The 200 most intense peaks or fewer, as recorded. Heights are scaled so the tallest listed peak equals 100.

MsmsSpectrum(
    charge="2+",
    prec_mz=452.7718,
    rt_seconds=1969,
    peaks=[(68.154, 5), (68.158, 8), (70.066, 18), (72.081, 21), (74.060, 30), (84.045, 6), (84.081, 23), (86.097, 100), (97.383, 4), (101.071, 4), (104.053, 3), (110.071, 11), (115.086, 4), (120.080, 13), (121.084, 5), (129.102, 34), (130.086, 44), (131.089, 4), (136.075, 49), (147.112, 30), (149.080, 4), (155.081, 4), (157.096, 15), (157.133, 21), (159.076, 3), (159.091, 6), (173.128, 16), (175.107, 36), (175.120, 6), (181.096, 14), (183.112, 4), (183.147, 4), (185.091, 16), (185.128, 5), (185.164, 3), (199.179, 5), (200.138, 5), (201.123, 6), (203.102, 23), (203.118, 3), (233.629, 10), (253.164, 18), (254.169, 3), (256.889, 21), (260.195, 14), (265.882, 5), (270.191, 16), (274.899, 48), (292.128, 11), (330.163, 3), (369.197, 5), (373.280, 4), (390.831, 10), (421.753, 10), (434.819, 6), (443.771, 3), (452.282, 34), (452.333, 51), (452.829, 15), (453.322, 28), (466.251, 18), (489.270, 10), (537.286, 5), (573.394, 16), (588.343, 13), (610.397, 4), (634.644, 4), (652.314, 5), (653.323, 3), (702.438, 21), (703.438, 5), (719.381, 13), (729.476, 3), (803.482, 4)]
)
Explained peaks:
m/z 147.11: y1+
m/z 260.20: y2+
m/z 373.28: y3+
m/z 573.39: y5+
m/z 702.44: y6+
m/z 803.48: y7+
m/z 203.10: b2+
m/z 129.10: y1-H2O+
m/z 130.09: y1-NH3+
m/z 185.09: b2-H2O+
m/z 74.06: a1+
m/z 175.11: a2+
m/z 330.16: internal ESL
m/z 84.05: imm E-H2O
m/z 84.08: imm K-NH3
m/z 86.10: imm L/I
m/z 131.09: y1-NH3+ iso1
m/z 703.44: y6+ iso1
Interpretation: TTESLILK
Confidence: almost certain, 99%
Mods: none
Precursor mass error: +1.5 ppm
Bonds covered: 6 of 7
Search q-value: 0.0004
Precursor neutral mass: 903.529 Da
Order not fixed by the main ion series: S4-L5

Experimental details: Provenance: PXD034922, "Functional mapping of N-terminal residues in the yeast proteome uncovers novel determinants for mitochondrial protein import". In terms of species, the sample is from Saccharomyces cerevisiae. The digestion used trypsin. Instrument and fragmentation method: Q Exactive, HCD.